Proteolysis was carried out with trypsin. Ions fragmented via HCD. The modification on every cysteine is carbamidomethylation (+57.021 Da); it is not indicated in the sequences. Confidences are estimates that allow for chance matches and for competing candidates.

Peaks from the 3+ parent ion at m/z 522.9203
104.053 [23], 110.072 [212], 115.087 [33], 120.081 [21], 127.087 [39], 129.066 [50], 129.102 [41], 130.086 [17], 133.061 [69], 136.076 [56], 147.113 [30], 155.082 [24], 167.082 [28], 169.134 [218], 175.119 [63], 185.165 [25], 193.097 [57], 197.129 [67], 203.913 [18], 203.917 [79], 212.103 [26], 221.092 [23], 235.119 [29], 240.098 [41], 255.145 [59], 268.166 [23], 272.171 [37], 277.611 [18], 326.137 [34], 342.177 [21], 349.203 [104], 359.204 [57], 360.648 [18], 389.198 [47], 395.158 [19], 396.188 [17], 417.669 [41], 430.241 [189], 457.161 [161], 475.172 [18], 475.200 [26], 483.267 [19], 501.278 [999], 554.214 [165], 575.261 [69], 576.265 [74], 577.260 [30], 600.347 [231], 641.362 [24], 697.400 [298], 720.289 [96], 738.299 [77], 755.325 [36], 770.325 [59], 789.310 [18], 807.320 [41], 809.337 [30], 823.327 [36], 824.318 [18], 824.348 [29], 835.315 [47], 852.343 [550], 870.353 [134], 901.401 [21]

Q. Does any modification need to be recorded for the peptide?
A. Yes - carbamylation on the N-terminus.

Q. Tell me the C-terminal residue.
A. Residue: arginine (R).

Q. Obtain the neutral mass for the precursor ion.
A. With 1.00728 as the proton mass, (m/z − 1.00728) × 3 = 1565.739 Da.

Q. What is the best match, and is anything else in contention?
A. [+43.0058]-CRDPPSNPVAASPR [very strong]

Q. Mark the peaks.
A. int(PV-CO) at 169.134, y1 at 175.119, int(PV) at 197.129, int(NP) at 212.103, y2-NH3 at 255.145, int(PVA) at 268.166, y2 at 272.171, b4-H2O^2 at 277.611, b5-H2O^2 at 326.137, y3-NH3 at 342.177, y7^2 at 349.203, y3 at 359.204, int(PPSN) at 396.188, y4 at 430.241, b3-H2O at 457.161, b3 at 475.172, b8-H2O^2 at 475.200, y5-H2O at 483.267, y5 at 501.278, b4-H2O at 554.214, y6 at 600.347, y7 at 697.400, b6-H2O at 738.299, b7-H2O at 852.343, b7 at 870.353